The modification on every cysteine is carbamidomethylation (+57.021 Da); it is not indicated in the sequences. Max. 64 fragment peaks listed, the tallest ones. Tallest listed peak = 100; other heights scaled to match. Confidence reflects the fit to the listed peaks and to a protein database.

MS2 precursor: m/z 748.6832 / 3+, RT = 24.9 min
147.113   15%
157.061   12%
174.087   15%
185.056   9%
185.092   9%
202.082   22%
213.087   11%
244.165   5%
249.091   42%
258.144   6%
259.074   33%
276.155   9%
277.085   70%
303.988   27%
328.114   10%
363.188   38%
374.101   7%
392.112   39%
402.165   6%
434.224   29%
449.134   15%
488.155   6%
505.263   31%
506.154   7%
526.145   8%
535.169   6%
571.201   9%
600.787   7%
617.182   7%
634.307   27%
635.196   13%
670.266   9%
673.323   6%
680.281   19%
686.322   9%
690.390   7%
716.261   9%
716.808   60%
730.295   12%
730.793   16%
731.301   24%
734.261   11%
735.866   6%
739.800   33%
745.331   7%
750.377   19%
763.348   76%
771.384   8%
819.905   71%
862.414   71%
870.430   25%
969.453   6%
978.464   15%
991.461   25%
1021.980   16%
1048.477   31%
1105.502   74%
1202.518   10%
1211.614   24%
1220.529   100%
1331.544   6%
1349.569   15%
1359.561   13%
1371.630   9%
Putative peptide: NSSSETPAVCPQNTENQRPK (very strong)
Bonds covered: 10 of 19
Protein's organism: Bos taurus
Precursor neutral mass: 2243.028 Da
Residues the ladder does not order: N1-S2, S4-E5, P11-R18
Explained peaks:
y1: 147.113
y2: 244.165
y10: 1211.614
y11: 1371.630
y11²⁺: 686.322
y12²⁺: 735.866
y13²⁺: 771.384
y14²⁺: 819.905
y15²⁺: 870.430
y17²⁺: 978.464
y18²⁺: 1021.980
b2: 202.082
y17-H2O²⁺: 969.453
b2-NH3: 185.056
a2: 174.087

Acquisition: organism=Bos taurus. The sample: material: testes parenchyma. Digestion was done with trypsin. Instrument: Q Exactive (fragmentation by HCD).